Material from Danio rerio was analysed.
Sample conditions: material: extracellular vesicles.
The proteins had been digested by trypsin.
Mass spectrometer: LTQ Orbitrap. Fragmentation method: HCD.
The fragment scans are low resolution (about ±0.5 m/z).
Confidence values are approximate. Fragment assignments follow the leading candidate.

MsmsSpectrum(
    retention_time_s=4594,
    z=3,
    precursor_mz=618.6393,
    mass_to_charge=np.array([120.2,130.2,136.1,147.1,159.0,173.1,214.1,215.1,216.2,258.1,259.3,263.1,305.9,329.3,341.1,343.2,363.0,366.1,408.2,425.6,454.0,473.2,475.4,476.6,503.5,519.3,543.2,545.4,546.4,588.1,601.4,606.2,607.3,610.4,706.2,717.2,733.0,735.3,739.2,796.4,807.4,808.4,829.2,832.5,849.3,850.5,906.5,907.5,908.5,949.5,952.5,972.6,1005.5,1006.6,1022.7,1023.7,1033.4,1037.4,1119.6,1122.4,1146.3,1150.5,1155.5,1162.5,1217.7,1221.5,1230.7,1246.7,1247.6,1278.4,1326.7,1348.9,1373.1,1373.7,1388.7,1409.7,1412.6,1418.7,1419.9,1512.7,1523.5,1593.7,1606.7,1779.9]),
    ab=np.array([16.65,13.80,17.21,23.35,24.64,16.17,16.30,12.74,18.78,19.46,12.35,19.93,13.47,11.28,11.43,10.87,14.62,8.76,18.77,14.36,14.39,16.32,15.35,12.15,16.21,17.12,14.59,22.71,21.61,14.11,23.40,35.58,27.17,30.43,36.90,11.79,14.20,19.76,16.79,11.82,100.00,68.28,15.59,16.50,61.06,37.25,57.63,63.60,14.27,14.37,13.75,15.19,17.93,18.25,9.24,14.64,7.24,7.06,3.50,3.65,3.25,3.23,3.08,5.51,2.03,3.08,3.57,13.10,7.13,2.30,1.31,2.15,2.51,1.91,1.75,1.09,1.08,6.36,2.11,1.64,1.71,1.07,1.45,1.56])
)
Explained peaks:
147.1  y1+ +K
606.2  y6+
735.3  y7+ +E
425.6  y8++ +N
1162.5  y11+ +DVV
545.4  b4+
807.4  b6+ +FD
906.5  b7+ +V
454.0  b7++
1005.5  b8+ +V
503.5  b8++
1119.6  b9+ +N
258.1  y2-H2O+
717.2  y7-H2O+
1230.7  b10-H2O+
849.3  y8+ or y15++
Potential peptides:
  RQFIFDVVNEGGESEK 99%
Mods: none
Calculated mass: 1852.8955 Da
Mass error: +0.3 ppm
Backbone bonds with an ion: 8 of 15
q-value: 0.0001
Neutral mass: 1852.896 Da
Order not fixed by the main ion series: R1-I4, G11-E15